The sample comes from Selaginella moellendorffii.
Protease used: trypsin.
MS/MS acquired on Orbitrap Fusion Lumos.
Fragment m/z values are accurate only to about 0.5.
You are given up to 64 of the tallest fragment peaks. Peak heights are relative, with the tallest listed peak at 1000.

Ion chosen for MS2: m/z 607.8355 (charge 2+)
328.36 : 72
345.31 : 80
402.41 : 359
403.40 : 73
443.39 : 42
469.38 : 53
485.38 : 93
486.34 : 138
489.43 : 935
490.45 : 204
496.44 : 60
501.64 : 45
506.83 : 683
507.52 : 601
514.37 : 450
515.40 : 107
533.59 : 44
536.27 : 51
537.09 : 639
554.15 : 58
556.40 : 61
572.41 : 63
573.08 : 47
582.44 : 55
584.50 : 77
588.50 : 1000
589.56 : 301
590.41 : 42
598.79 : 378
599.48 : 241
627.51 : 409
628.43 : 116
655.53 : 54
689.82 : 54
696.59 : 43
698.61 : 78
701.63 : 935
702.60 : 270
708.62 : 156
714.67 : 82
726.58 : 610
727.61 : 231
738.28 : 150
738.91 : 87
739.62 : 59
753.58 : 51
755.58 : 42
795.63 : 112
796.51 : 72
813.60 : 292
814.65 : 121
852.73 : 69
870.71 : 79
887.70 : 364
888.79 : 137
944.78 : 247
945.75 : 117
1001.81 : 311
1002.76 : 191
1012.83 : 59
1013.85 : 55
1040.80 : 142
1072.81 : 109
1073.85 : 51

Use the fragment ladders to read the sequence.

The 2+ precursor ion, m/z 607.8355, has neutral mass 1213.656 Da.

y-ion ladder, read starting at the C-terminus, from H2O plus a proton (19.018):
y(n) 345.31: +326.29 = a mass that would fit Y + Y
y(n) 402.41: +57.10 = G
y(n) 489.43: +87.02 = S
y(n) 588.50: +99.07 = V
y(n) 701.63: +113.13 = L/I
y(n) 887.70: +186.07 = W
y(n) 944.78: +57.08 = G
y(n) 1001.81: +57.03 = G
y(n) 1072.81: +71.00 = A
What is left from the last y ion to MH+: 141.85 = a mass that would fit A + A

b series, read from the N-terminus, starting from a proton (1.007):
b(n) 514.37: +513.36 = an open gap
b(n) 627.51: +113.14 = L/I
b(n) 726.58: +99.07 = V
b(n) 813.60: +87.02 = S
b(n) 1040.80: +227.20 = a gap that may be A + R, or K/Q + V, or L/I + N (this step gives no order)
Remaining mass between the last b ion and MH+ - H2O: 155.85 = R

Across the two ladders, b 1040.80 to the complement of y 345.31: 170.44 = a gap that may be A + V, or G + L/I (this step gives no order)

Putting the steps together: <141.85>AGGWLVSG<170.44>R. This is not a full sequence. Read L as L or I.

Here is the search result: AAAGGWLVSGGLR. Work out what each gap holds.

AA weighs 142.074, for the gap of 141.85.
GL weighs 170.106, for the gap of 170.44.
Its calculated mass is 1213.657 Da, and the precursor gives 1213.656.

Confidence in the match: secure, 99%
What each peak is: 345.31 is y3; 402.41 is y4; 403.40 is y4 M+1; 489.43 is y5; 490.45 is y5 M+1; 496.44 is b6-H2O; 501.64 is y10^2+; 514.37 is b6; 515.40 is b6 M+1; 537.09 is y11^2+; 588.50 is y6; 589.56 is y6 M+1; 598.79 is precursor-H2O^2+; 627.51 is b7; 628.43 is b7 M+1; 698.61 is a8; 701.63 is y7; 702.60 is y7 M+1; 708.62 is b8-H2O; 726.58 is b8; 727.61 is b8 M+1; 795.63 is b9-H2O; 796.51 is b9-H2O M+1; 813.60 is b9; 814.65 is b9 M+1; 852.73 is b10-H2O; 887.70 is y8; 888.79 is y8 M+1; 944.78 is y9; 945.75 is y9 M+1; 1001.81 is y10; 1002.76 is y10 M+1; 1040.80 is b12; 1072.81 is y11; 1073.85 is y11 M+1